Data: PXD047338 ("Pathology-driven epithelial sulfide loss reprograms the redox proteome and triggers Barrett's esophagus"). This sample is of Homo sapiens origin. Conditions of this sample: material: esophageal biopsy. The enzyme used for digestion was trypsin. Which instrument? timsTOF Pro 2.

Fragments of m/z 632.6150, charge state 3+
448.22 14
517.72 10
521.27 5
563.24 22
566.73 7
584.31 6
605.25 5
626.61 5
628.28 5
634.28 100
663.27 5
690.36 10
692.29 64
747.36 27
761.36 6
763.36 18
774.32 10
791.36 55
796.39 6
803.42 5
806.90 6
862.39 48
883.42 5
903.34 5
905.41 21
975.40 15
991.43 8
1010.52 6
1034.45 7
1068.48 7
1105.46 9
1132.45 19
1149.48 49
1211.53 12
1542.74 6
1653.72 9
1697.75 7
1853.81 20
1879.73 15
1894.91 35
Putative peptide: RSEDFGVNEDLADSDAR (secure, 99%)
Explained intensity: 67% | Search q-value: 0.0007 | Protein match: Annexin A1 (ANXA1, P04083) | Residues: 188-204 | Cleavage: one end was not made by the enzyme | Order not shown by the fragments: R1-G6, S14-R17
Ions assigned:
448.22	y4
517.72	b9²⁺
563.24	y5
566.73	b10-NH3²⁺
626.61	prec-H2O³⁺
634.28	y6
692.29	b6
747.36	y7
791.36	b7
862.39	y8
905.41	b8
991.43	y9
1034.45	b9
1105.46	y10
1132.45	b10-NH3
1149.48	b10